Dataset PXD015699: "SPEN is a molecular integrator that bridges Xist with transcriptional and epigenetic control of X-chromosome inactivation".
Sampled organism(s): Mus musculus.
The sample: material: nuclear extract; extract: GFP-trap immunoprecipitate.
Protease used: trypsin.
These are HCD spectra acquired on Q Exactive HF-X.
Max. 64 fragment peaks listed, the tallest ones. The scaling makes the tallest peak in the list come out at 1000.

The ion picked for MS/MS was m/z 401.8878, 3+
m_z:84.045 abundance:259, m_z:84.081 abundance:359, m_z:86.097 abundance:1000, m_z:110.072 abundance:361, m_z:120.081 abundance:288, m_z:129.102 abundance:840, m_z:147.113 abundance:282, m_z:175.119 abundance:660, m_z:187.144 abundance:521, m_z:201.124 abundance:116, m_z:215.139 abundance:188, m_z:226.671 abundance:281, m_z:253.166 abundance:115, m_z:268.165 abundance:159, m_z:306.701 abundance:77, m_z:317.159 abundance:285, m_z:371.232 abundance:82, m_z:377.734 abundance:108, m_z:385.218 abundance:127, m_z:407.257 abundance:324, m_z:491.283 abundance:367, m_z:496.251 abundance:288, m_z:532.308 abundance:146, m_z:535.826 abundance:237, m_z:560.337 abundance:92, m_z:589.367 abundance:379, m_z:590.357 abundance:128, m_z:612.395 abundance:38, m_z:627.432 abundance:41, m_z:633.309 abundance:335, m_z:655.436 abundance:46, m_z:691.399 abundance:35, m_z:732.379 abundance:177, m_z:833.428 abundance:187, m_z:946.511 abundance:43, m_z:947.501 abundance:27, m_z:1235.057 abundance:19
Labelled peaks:
175.119: y1+
496.251: y4+
633.309: y5+
317.159: y5++
732.379: y6+
833.428: y7+
946.511: y8+
371.232: b4+
86.097: Imm-L/I
110.072: Imm-H
Possible sequences:
* TGVLTVHSYAR | 0.98
PTMs: none | Elemental formula: C53H86N16O16 | Precursor mass error: +0.7 ppm | Matched intensity: 38% | Bonds covered: 6 of 10 | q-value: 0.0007 | Protein: Lysine-specific demethylase 4A (Kdm4a, Q8BW72) | Location: 539-549 | Protein's organism: Mus musculus | Measured neutral mass: 1202.642 Da | Order not fixed by the main ion series: T1-V3, S8-A10